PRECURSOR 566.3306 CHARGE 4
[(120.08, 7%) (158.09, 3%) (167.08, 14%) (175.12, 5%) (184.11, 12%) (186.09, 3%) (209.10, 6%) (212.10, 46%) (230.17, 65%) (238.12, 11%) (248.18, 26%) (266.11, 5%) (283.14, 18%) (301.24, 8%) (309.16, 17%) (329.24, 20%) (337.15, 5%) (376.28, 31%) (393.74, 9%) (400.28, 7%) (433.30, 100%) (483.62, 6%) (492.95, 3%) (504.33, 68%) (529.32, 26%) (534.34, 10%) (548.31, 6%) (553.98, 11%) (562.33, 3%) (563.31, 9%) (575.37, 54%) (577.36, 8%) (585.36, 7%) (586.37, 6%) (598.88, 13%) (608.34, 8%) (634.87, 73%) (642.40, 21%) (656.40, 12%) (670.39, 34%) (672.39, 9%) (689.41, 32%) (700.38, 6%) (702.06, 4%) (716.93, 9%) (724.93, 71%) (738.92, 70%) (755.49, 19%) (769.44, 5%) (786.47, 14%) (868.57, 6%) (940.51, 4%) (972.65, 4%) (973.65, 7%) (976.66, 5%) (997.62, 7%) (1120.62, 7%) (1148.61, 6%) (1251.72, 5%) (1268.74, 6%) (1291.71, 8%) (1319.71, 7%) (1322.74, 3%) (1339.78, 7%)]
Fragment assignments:
y1 376.28
y2 433.30
y3 504.33
y4 575.37
y5 689.41
y6 786.47
y6++ 393.74
b1 329.24
b2 400.28
b3 529.32
b4 642.40
b5 755.49
b6 868.57
b7 997.62
b8++ 577.36
b9 1268.74
b9++ 634.87
b10 1339.78
b10++ 670.39
b11++ 738.92
b11+++ 492.95
b13+++ 563.31
y5-NH3 672.39
y6-NH3 769.44
b9-NH3 1251.72
b10-NH3 1322.74
a1 301.24
int NA-CO 158.09
int PN-CO 184.11
int NA 186.09
int AH 209.10
int PN 212.10
int PNA 283.14
tag ion 230.17
Peptide candidates:
1. [TMT6plex]-VAELLLERDAHPNAAGK[TMT6plex] (confidence 99%)
Formula: C94[13C]8H170N26[15N]2O29
Monoisotopic mass: 2261.2898 Da
Cleavages seen: 16 of 16
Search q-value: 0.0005
Measured neutral mass: 2261.293 Da

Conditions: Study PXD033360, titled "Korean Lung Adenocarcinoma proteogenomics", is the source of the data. The analysed material came from Homo sapiens. Protease for the digest: trypsin. How were the spectra acquired? On Q Exactive, using HCD.